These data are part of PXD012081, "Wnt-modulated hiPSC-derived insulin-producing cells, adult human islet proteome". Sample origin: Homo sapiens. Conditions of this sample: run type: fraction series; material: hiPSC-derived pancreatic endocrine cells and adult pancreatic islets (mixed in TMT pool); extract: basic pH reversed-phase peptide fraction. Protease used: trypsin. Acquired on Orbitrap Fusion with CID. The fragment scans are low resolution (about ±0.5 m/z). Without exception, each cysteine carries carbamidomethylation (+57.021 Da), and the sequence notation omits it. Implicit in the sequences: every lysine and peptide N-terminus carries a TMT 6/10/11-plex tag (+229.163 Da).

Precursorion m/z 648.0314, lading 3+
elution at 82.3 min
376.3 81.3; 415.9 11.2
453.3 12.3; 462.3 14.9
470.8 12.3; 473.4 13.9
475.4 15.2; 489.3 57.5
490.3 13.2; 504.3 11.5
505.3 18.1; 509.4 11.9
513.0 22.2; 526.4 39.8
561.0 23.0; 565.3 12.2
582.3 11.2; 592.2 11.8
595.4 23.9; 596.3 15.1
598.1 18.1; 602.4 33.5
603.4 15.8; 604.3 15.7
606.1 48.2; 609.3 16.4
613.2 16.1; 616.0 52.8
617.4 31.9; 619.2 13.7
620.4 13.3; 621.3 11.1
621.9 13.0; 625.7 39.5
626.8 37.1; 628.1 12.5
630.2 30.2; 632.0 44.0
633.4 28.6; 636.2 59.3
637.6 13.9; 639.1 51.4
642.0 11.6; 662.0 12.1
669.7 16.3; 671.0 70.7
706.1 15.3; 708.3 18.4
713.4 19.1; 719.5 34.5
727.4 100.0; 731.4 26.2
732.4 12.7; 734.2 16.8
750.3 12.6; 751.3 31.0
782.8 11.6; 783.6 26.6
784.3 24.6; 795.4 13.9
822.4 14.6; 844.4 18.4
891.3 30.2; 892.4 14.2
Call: DLHLSQQCELLK
Confidence: 0.99
Next best: none
Modifications: only the fixed ones; Molecular formula: C79[13C]8H146N20[15N]2O25S; Error: -1.8 ppm; Bond coverage: 8 of 11; From protein: 1-phosphatidylinositol 4,5-bisphosphate phosphodiesterase beta-4 (PLCB4, Q15147); Taxon: Homo sapiens; Measured neutral mass: 1941.072 Da
Ions assigned: y1 at 376.3 | y2 at 489.3 | y3 at 602.4 | y4 at 731.4 | b3 at 595.4 | b5 at 795.4 | b6++ at 462.3 | b7++ at 526.4 | b8++ at 606.1 | b9++ at 671.0 | b10++ at 727.4 | y4-H2O at 713.4 | y2 iso1 at 490.3 | y3 iso1 at 603.4 | y4 iso1 at 732.4